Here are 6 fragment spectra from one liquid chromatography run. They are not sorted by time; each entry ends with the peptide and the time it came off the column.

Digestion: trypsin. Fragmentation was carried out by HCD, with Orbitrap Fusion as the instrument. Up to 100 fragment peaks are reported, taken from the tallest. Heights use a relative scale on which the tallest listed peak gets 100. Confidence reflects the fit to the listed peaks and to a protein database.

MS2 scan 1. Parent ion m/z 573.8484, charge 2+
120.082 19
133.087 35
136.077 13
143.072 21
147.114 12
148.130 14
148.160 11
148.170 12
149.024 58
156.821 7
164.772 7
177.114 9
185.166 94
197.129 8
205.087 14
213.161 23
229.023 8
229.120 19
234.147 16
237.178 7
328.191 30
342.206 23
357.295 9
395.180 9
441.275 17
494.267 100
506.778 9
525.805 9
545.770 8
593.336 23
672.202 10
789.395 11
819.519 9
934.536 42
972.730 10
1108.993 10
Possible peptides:
1. VIDLLVPYSK: 0.99
Peak annotations: 494.267 y(4) | 185.166 a(2) | 934.536 y(8) | 328.191 b(3) | 213.161 b(2) | 342.206 internal IDL | 593.336 y(5) | 229.120 internal ID | 441.275 b(4) | 234.147 y(2) | 136.077 immonium Y | 147.114 y(1) | 197.129 internal VP
Eluted at 70.9 min

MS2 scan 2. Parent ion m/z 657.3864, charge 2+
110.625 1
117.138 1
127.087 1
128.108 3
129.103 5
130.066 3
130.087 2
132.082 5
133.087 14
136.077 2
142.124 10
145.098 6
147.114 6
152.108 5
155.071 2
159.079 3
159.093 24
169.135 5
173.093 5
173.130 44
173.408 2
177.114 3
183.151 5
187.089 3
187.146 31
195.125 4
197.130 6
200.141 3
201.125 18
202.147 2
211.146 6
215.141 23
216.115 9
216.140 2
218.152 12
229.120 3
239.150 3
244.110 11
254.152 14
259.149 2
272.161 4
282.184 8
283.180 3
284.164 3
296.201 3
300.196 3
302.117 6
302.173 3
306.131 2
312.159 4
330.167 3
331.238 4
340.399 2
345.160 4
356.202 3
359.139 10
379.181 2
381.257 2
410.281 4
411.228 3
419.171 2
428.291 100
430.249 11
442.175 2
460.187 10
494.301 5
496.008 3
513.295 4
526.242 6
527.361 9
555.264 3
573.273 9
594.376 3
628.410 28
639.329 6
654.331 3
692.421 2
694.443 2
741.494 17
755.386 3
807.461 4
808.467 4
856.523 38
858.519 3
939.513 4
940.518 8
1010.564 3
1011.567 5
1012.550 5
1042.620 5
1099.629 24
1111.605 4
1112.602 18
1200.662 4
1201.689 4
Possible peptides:
1. LTGWDITVPLAK: 0.99
Peak annotations: 428.291 y(4) | 856.523 y(8) | 187.146 a(2) | 628.410 y(6) | 159.093 immonium W | 1099.629 y(10) | 215.141 b(2) | 201.125 y(2)-NH3 | 741.494 y(7) | 254.152 b(3)-H2O | 218.152 y(2) | 244.110 internal GW | 460.187 internal TGWD | 359.139 internal GWD | 527.361 y(5) | 216.115 internal GW-CO | 573.273 b(5) | 282.184 internal PLA | 147.114 y(1) | 211.146 internal PL | 302.117 internal WD | 197.130 b(2)-H2O | 129.103 y(1)-H2O | 183.151 internal PL-CO | 410.281 y(4)-H2O | 345.160 internal TGW | 312.159 internal DIT-H2O | 331.238 y(3) | 513.295 y(9)-NH3^2 | 272.161 b(3) | 159.079 internal TG | 555.264 b(5)-H2O | 330.167 internal DIT | 229.120 internal DI | 200.141 y(2)-H2O | 381.257 internal VPLA | 130.087 y(1)-NH3
Eluted at 85.0 min

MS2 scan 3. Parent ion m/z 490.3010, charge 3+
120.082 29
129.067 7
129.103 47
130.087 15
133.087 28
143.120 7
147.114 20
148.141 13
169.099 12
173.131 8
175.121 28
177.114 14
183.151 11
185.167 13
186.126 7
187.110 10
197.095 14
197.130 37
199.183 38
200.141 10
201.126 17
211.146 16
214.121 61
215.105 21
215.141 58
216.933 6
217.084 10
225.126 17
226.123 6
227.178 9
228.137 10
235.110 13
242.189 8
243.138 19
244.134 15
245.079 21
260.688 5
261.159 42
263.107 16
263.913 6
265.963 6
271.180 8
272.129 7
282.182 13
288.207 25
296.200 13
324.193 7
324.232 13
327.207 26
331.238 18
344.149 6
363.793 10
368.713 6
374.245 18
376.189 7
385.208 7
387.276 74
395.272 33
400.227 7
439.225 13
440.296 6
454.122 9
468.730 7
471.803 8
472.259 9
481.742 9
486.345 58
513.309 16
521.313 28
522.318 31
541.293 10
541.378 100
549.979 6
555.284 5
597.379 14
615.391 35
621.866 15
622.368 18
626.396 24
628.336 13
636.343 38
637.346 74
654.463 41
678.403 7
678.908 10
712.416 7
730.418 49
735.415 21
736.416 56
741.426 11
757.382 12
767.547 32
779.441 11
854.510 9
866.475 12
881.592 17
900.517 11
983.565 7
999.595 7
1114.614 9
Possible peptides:
1. ILKDVGLDEVVLR: 0.99
Peak annotations: 387.276 y(3) | 486.345 y(4) | 730.418 y(6) | 199.183 a(2) | 615.391 y(5) | 175.121 y(1) | 288.207 y(2) | 626.396 b(6) | 622.368 y(11)^2 13C | 621.866 y(11)^2 | 597.379 y(5)-H2O | 900.517 y(8) | 678.908 y(12)^2 13C | 227.178 b(2) | 1114.614 y(10) | 854.510 b(8) | 271.180 y(2)-NH3 | 678.403 y(12)^2 | 400.227 internal KDVG | 272.129 internal DVG | 999.595 y(9) | 344.149 internal DEV
Eluted at 61.6 min

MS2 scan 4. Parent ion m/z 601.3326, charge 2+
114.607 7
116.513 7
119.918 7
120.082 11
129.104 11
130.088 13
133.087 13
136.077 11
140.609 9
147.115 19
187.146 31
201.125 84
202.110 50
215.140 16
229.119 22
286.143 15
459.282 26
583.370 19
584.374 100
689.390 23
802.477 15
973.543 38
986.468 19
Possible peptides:
1. DLGNINIDSIK: 0.99
Peak annotations: 201.125 a(2) | 973.543 y(9) | 689.390 y(6) | 229.119 b(2) | 147.115 y(1) | 286.143 b(3) | 802.477 y(7) | 130.088 y(1)-NH3 | 129.104 y(1)-H2O
Eluted at 62.5 min

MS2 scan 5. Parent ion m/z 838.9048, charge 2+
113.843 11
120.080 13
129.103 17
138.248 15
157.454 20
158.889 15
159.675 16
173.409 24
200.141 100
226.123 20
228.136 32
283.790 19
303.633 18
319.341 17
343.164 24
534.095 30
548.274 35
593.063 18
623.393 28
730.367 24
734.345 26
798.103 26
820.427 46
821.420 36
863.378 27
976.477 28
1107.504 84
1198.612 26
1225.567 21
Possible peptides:
1. NIDNIMIEADGTENK: 0.99
Peak annotations: 200.141 a(2) | 1107.504 y(10) | 548.274 y(5) | 228.136 b(2) | 976.477 y(9) | 863.378 y(8) | 734.345 y(7) | 343.164 b(3) | 129.103 y(1)-H2O
Eluted at 53.0 min

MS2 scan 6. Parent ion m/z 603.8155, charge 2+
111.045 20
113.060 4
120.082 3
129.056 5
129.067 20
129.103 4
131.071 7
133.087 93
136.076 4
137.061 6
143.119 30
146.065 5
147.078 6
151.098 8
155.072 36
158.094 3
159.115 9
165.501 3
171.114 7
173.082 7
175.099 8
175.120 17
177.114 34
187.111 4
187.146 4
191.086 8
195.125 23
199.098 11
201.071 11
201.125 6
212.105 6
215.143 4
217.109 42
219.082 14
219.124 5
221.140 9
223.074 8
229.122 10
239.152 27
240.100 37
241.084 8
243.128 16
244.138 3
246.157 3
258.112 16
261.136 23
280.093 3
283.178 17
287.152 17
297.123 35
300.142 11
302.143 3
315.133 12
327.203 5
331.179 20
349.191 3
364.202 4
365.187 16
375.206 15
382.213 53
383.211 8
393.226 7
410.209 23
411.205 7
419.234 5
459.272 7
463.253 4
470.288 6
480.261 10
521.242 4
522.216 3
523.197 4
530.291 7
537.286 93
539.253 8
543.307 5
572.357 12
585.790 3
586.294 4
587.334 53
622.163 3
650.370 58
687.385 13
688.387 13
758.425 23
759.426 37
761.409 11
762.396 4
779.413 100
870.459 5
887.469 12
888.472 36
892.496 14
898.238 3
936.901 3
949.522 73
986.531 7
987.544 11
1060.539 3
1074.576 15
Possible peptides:
1. EQGIEIGSFAR: 0.99
Peak annotations: 779.413 y(7) | 537.286 y(5) | 949.522 y(9) | 650.370 y(6) | 240.100 b(2)-H2O | 297.123 b(3)-H2O | 410.209 b(4)-H2O | 175.120 y(1) | 258.112 b(2) | 892.496 y(8) | 315.133 b(3) | 761.409 y(7)-H2O | 480.261 y(4) | 539.253 b(5)-H2O | 241.084 b(2)-NH3 | 393.226 y(3) | 530.291 y(10)-H2O^2 | 762.396 y(7)-NH3 | 1060.539 y(10)-NH3 | 158.094 y(1)-NH3 | 246.157 y(2) | 120.082 immonium F
Apparently also in the isolation window: MSVEADINGLR, charge 2, m/z 602.81; its peaks: 219.082 b(2) | 459.272 y(4) | 572.357 y(5) | 687.385 y(6) | 758.425 y(7) | 887.469 y(8) | 986.531 y(9)
Eluted at 47.5 min